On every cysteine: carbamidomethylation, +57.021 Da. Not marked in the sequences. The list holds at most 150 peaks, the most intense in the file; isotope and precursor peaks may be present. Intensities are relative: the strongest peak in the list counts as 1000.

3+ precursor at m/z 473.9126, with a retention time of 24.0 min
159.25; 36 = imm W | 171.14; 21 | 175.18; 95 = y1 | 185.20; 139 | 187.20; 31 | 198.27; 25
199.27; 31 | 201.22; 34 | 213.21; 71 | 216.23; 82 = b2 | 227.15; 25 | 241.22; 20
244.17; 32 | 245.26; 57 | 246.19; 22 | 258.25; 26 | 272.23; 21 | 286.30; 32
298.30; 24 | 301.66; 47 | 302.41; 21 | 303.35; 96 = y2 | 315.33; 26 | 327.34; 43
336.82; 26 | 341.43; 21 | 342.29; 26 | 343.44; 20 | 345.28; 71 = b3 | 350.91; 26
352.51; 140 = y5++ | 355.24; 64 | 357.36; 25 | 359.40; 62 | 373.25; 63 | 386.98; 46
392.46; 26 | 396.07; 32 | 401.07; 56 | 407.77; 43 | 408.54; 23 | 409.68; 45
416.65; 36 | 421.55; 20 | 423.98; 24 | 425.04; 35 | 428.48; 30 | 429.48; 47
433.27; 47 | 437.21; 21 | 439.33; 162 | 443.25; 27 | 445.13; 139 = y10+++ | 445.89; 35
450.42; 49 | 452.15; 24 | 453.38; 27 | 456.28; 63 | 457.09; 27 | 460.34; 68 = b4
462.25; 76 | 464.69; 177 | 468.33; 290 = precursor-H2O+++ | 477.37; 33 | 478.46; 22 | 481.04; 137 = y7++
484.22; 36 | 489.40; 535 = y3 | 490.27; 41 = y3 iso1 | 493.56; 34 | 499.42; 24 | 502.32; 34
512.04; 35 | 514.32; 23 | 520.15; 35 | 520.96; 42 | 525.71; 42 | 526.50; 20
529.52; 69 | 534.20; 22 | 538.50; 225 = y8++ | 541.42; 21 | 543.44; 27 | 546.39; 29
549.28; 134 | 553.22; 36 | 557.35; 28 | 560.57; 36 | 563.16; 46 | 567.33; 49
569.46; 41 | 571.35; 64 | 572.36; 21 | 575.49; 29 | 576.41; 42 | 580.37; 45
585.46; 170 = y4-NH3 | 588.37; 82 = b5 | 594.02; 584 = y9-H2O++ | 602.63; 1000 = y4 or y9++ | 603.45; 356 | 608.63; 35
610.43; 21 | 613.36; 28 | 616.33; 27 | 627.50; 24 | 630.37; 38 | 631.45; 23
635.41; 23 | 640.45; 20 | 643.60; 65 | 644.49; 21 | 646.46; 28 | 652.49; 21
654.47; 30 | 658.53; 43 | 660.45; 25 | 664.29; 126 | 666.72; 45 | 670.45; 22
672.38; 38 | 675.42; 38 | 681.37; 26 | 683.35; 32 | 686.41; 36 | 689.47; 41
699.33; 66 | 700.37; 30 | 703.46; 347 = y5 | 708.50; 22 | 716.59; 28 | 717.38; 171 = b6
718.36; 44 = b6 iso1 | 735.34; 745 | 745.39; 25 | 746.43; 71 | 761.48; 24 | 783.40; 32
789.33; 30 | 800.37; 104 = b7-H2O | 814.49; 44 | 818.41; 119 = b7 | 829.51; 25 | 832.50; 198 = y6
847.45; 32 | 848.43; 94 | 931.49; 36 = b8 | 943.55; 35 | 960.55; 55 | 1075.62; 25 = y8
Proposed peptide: SKEDQETLWKR
Chance of being right: 99%
Theoretical neutral mass: 1418.7154 Da | Explained intensity: 45% | Order not fixed by the main ion series: none

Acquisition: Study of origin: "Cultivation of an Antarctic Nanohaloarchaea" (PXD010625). The sample: run type: fraction series; organism: Candidatus Nanohaloarchaeum antarcticus with Halorubrum lacusprofundi (enrichment co-culture); material: cells (whole cell protein extract); extract: SDS-PAGE gel slice, in-gel trypsin digest; fraction: gel slice 52-95 kDa. For digestion, trypsin was used. Data were collected on Orbitrap Fusion Lumos. The fragment scans are low resolution (about ±0.5 m/z).